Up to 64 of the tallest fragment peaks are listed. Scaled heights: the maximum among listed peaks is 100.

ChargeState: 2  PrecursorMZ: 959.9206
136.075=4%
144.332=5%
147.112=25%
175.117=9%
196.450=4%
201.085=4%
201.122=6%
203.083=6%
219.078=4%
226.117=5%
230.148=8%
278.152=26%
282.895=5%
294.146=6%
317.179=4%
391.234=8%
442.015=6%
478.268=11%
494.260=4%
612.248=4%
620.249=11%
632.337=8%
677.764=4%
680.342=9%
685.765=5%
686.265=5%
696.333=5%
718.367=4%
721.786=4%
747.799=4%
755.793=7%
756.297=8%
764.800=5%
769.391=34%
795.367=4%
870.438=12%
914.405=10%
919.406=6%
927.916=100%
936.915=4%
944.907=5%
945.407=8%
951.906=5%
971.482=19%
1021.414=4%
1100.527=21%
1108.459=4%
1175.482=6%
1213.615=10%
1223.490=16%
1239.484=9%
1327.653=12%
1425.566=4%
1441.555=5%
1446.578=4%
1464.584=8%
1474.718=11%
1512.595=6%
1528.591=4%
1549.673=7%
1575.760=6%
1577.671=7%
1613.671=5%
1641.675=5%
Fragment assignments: y(1) at 147.112, y(2) at 278.152, y(3) at 391.234, y(4) at 478.268, y(6) at 696.333, b(2) at 203.083, b(9) at 1108.459, b(10) at 1223.490, b(10)^2 at 612.248, b(11)^2 at 685.765, b(12) at 1441.555, b(13) at 1528.591, b(13)^2 at 764.800, b(14) at 1641.675, y(6)-CH4SO at 632.337, b(13)-H2O^2 at 755.793, b(14)-CH4SO at 1577.671, a(14) at 1613.671, parent-CH4SO^2 at 927.916, imm Y at 136.075, b(11)^2 iso1 at 686.265, b(13)-H2O^2 iso1 at 756.297
Top candidate: MAEQAERYEDM[Oxidation]ASLMK
Certainty: toss-up, 60%
Other contenders: M[Oxidation]AEQAERYEDMASLMK [long shot, 35%]
Protein: 14-3-3 domain-containing protein (ywhaz, A0A671TNW1)
Location: 13-28
Organism: Sparus aurata
Neutral mass: 1917.827 Da
Looks chimeric with: SSGLTFNLETTPSGPQQR, charge 2, m/z 960.48; its peaks: y(1) at 175.117, y(7) at 769.391, y(8) at 870.438, y(9) at 971.482, y(10) at 1100.527, y(11) at 1213.615, y(12) at 1327.653, y(13) at 1474.718, y(14) at 1575.760

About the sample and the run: Derived from Sparus aurata. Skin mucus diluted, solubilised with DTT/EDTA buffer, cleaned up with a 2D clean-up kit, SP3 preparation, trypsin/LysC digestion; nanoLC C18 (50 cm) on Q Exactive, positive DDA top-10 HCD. Conditions of this sample: material: skin mucus; treatment: hypoxia. The protein sample was treated with trypsin for digestion. Instrument | Q Exactive.